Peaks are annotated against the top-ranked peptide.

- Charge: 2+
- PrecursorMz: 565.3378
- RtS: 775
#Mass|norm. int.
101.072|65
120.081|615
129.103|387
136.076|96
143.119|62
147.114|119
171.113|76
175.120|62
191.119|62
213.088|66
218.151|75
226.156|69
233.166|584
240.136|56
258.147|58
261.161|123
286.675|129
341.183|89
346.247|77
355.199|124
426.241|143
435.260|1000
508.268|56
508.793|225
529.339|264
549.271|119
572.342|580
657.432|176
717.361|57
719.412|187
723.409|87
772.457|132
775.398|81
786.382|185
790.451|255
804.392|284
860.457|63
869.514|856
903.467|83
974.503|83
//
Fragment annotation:
435.260 y8++
869.514 y8
120.081 imm(F)
233.166 a2
129.103 y1-H2O
529.339 y5
508.793 y9++
657.432 y6
772.457 y7
261.161 b2
147.114 y1
341.183 b6-NH3++
218.151 y2
226.156 int. KP
213.088 int. PD
Ranking:
#1 IFPDKPITAK (confidence 99%)
PTMs: none
Molecular formula: C54H88N12O14
Calculated mass: 1128.6543 Da
Error: +6.0 ppm
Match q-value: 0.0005
Taxon: Acididesulfobacillus acetoxydans
Order taken from the database: P6-T8

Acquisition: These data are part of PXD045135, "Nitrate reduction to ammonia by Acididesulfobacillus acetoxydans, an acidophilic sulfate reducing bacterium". Sample: Acididesulfobacillus acetoxydans. Sample details: strain: DSM 29876; material: cells; medium: anoxic basal medium with glycerol and yeast extract; time: mid-exponential phase; treatment: nitrate as electron acceptor (20 mM nitrate). Protein digestion was performed with trypsin. Instrument: Orbitrap Exploris 480, HCD.